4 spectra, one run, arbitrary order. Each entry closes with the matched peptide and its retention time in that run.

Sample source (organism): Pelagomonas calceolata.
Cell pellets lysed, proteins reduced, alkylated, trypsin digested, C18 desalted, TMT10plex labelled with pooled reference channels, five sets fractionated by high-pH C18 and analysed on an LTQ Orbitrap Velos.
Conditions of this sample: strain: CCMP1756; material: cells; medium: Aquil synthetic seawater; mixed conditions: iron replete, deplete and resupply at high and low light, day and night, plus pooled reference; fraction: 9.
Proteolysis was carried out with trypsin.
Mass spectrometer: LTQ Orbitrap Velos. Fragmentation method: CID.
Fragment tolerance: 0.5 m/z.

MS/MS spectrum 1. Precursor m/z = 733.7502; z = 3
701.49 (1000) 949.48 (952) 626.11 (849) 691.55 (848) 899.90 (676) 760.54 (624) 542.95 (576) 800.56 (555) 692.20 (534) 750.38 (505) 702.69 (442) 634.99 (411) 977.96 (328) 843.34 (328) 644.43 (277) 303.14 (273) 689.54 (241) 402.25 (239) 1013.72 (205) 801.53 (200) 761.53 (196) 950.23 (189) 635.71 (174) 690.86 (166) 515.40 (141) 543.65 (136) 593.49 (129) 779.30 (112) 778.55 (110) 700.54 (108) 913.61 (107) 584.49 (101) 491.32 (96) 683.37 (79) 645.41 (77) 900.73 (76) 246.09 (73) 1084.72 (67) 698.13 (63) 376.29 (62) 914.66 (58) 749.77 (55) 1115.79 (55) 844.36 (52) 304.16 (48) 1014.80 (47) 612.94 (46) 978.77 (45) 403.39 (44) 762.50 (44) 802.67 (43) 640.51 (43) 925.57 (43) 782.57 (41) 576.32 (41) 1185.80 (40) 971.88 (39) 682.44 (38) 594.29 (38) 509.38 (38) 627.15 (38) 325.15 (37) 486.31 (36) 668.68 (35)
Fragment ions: 246.09 is y2, 303.14 is y3, 402.25 is y4, 403.39 is y4 M+1, 515.40 is y5, 542.95 is b8++, 576.32 is b3, 584.49 is b9-H2O++, 593.49 is b9++, 634.99 is b10-H2O++, 644.43 is y6, 645.41 is y6 M+1, 683.37 is y7-H2O, 689.54 is b4, 691.55 is b11-H2O++, 700.54 is b11++, 701.49 is y7, 702.69 is y7 M+1, 750.38 is b12++, 760.54 is b5, 761.53 is b5 M+1, 778.55 is b13++, 782.57 is y8-H2O, 800.56 is y8, 801.53 is y8 M+1, 843.34 is b14++, 899.90 is b15++, 913.61 is y9, 914.66 is y9 M+1, 949.48 is b16++, 977.96 is b17++, 1084.72 is b8, 1115.79 is y11, 1185.80 is b9
Assignment: [+229.1629]-M[+15.9949]QALAPNLTTLVGELVGAR (confidence 99%)
tR = 75.1 min

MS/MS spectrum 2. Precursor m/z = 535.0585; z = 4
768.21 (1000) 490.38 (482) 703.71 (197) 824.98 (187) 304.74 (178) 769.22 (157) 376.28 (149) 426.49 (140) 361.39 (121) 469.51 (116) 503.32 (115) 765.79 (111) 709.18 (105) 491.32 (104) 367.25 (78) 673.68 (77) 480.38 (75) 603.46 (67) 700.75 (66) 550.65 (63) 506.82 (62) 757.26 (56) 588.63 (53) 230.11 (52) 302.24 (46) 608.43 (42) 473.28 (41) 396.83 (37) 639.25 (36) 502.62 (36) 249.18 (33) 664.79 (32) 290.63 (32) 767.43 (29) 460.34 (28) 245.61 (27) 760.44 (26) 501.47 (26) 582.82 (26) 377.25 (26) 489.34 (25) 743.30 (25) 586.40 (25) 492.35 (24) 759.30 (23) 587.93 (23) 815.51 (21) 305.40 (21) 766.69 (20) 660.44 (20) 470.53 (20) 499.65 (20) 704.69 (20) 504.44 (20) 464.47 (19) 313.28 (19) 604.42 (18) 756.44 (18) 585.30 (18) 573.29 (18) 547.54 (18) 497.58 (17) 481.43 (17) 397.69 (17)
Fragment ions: 304.74 is b3++, 361.39 is b4++, 367.25 is b1, 376.28 is y1, 377.25 is y1 M+1, 426.49 is b9+++, 469.51 is b10+++, 480.38 is b2, 481.43 is b2 M+1, 490.38 is y2, 491.32 is y2 M+1, 586.40 is y3-NH3, 603.46 is y3, 604.42 is y3 M+1, 608.43 is b3, 703.71 is b10++, 709.18 is y10++, 765.79 is y11++, 768.21 is b11++
Assignment: [+229.1629]-HIQLAVRNDEELNK[+229.1629] (confidence 99%)
tR = 41.0 min

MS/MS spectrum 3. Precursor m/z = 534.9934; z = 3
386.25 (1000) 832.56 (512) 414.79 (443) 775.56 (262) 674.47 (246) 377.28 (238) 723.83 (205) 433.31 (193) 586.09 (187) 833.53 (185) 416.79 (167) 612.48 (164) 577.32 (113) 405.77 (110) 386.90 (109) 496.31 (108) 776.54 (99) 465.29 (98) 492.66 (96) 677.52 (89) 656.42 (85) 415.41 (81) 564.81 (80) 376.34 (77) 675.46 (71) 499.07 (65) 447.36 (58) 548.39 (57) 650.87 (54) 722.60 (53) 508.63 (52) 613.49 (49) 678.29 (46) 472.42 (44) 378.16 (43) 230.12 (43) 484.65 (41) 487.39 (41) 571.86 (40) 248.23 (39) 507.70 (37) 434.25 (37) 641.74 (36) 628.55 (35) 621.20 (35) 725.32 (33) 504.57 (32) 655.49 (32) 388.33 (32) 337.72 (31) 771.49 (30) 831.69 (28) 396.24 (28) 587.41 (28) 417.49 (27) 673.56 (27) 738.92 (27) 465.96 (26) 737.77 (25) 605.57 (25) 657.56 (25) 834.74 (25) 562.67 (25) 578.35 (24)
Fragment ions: 376.34 is y1, 377.28 is y6-H2O++, 386.25 is y6++ or b2, 405.77 is y7-H2O++, 414.79 is y7++, 416.79 is b6++, 433.31 is y2, 434.25 is y2 M+1, 465.29 is b7++, 496.31 is y8++, 577.32 is y4, 578.35 is y4 M+1, 586.09 is b10++, 612.48 is b4, 613.49 is b4 M+1, 656.42 is y5-H2O, 657.56 is y5-H2O M+1, 674.47 is y5, 675.46 is y5 M+1, 771.49 is y6, 775.56 is b5, 776.54 is b5 M+1, 832.56 is b6, 833.53 is b6 M+1
Assignment: [+229.1629]-GVLLYGPPGSGK[+229.1629] (confidence 99%)
tR = 51.3 min

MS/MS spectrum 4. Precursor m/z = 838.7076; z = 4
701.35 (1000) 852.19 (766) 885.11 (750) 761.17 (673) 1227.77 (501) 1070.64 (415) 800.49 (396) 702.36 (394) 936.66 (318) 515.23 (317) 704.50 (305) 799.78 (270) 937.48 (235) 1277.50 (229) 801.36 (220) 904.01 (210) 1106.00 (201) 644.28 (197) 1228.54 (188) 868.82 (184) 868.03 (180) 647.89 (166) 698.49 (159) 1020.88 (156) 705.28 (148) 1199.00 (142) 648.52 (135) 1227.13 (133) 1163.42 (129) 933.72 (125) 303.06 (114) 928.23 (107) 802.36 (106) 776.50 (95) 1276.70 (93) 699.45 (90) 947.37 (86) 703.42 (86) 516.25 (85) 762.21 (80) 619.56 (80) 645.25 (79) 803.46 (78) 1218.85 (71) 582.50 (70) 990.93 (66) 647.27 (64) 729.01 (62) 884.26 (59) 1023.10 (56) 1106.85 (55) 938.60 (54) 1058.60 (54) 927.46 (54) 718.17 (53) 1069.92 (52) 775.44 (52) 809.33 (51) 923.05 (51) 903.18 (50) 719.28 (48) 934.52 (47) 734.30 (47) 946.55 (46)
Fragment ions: 303.06 is y2, 515.23 is y4, 516.25 is y4 M+1, 644.28 is y5, 645.25 is y5 M+1, 647.89 is b11++ or y13-H2O++, 698.49 is b5, 699.45 is b5 M+1, 701.35 is y6, 702.36 is y6 M+1, 704.50 is b12++, 761.17 is b13++, 800.49 is y7, 801.36 is y7 M+1, 809.33 is y16++, 868.03 is b15++, 936.66 is b16++, 1106.00 is b20++, 1163.42 is b21++, 1199.00 is b22++, 1227.13 is b23++, 1276.70 is b24++ or b11-H2O
Assignment: [+229.1629]-GLQVAPAELEGLLLTHPAVADAGVVGEPDQR (confidence 99%)
tR = 70.4 min